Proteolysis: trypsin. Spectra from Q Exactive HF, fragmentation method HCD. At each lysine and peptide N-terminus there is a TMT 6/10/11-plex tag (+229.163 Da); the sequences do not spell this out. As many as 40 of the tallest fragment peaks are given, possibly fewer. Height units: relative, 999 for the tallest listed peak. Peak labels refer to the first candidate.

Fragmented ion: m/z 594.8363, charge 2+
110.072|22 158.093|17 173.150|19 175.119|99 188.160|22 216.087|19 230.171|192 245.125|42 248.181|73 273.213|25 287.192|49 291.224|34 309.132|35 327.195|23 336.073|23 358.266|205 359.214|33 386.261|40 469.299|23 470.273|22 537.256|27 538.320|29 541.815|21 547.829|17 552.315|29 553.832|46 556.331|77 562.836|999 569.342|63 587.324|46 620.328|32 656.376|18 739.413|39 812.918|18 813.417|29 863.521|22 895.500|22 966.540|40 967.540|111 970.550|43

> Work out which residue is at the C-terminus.
It is arginine (R).

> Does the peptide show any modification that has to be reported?
Yes, report oxidation on M3.

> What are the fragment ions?
175.119: y1+
569.342: y5+
656.376: y6+
287.192: b1+
386.261: b2+
620.328: b4+
158.093: y1-NH3+
245.125: y2-NH3+
552.315: y5-NH3+
739.413: y7-CH4SO+
469.299: b3-CH4SO+
556.331: b4-CH4SO+
863.521: b7-CH4SO+
358.266: a2+
562.836: precursor-CH4SO++
230.171: cleaved tag

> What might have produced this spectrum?
GVM(+15.99)SPPLSR
Confidence in the match: near certain

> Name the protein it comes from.
Sterol regulatory element-binding protein 2 (SREBF2, Q12772), residues 852 to 860.

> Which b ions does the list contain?
b1, b2 and b4.